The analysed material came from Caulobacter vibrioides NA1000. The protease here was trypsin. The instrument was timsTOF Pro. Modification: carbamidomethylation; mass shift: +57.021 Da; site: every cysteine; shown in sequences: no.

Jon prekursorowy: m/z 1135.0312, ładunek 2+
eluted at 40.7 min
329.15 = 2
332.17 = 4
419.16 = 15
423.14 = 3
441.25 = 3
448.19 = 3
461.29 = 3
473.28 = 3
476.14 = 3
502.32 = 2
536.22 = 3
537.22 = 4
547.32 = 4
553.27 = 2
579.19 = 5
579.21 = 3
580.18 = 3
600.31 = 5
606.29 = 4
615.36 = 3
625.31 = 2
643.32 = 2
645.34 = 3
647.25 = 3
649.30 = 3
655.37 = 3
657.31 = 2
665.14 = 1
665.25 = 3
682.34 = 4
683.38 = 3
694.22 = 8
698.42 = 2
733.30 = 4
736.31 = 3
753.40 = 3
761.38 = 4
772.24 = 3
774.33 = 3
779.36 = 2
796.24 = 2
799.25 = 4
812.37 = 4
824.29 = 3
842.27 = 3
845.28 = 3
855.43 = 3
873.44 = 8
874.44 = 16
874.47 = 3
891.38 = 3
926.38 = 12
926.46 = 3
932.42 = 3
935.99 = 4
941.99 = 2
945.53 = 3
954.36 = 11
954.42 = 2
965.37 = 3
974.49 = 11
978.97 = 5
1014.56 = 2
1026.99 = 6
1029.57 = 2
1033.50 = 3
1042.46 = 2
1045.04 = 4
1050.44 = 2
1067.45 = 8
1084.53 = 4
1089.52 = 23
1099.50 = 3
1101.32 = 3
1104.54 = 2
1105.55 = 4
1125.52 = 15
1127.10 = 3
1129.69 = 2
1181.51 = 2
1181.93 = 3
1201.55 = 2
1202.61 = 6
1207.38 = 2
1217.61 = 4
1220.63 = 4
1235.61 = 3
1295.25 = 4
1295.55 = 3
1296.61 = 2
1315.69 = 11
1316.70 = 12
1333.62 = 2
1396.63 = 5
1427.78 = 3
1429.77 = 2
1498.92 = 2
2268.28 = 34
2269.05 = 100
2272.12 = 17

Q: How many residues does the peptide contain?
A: It contains 21 residues.

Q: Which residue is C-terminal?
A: R (arginine).

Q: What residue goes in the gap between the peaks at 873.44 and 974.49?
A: Delta = 101.05; match: threonine (T) (residue mass 101.05).

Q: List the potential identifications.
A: AM(ox)AECDFILIDTPGGDSAITR
Conf.: very high, 99%

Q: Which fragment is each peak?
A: y5 = 547.32 | y9 = 873.44 | y10 = 974.49 | y11 = 1089.52 | y12 = 1202.61 | y13 = 1315.69 | y20(2+) = 1099.50 | b4 = 419.16 | b5 = 579.19 | b6 = 694.22 | b8 = 954.36 | b9 = 1067.45 | b11 = 1295.55 | b12 = 1396.63 | y9-H2O = 855.43 | a8 = 926.38 | parent = 2269.05 | internal-AECD = 476.14 | internal-CDFI = 536.22 | y13 13C = 1316.70

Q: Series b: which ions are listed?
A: b4, b5, b6, b8, b9, b11 and b12.